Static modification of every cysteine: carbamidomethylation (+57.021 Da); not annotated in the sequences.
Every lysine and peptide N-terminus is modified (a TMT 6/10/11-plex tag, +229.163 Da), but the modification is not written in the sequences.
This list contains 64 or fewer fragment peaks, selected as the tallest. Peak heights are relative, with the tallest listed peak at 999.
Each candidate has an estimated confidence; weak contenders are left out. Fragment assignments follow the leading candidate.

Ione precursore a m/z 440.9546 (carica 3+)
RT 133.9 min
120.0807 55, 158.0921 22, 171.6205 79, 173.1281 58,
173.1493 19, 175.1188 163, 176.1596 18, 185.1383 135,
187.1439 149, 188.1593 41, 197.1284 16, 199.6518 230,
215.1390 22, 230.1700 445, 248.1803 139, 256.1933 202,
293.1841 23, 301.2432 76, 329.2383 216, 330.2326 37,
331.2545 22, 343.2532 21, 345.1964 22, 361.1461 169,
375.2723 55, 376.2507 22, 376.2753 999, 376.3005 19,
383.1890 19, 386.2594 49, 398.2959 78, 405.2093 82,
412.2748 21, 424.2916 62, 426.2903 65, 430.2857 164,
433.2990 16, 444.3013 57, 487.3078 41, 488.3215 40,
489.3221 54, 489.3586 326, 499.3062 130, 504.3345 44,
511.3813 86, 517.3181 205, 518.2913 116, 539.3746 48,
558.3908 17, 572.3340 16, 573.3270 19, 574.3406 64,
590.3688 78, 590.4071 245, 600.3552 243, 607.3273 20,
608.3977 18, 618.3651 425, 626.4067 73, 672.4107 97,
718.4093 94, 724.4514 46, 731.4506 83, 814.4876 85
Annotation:
376.2753 y(1)
489.3586 y(2)
590.4071 y(3)
329.2383 b(1)
430.2857 b(2)
517.3181 b(3)
618.3651 b(4)
731.4506 b(5)
412.2748 b(2)-18
499.3062 b(3)-18
600.3552 b(4)-18
814.4876 b(6)-18
301.2432 a(1)
489.3221 a(3)
590.3688 a(4)
187.1439 internal-TL-28
197.1284 internal-TL-18
215.1390 internal-TL
230.1700 tag ion
Peptide call: VTSTLTIK
Chance of being right: 99%
Modifications: only the fixed ones; Calculated monoisotopic mass: 1319.8430 Da; Precursor error: -0.8 ppm; Bonds covered: 7 of 7; Measured neutral mass: 1319.842 Da

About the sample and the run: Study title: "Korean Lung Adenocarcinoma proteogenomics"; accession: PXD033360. The biological material was derived from Homo sapiens. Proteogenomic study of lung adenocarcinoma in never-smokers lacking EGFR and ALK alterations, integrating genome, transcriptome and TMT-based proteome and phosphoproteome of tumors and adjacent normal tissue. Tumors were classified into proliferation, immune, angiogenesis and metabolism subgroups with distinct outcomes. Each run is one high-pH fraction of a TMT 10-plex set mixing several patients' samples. Experimental condition: material: lung tissue; clinical group: never-smoker lung adenocarcinoma without EGFR or ALK alteration; extract: tryptic peptides, high-pH reversed-phase fraction, global proteome; fraction: 24. Digestion: trypsin. Peptides were fragmented with HCD and the spectra were recorded on Q Exactive.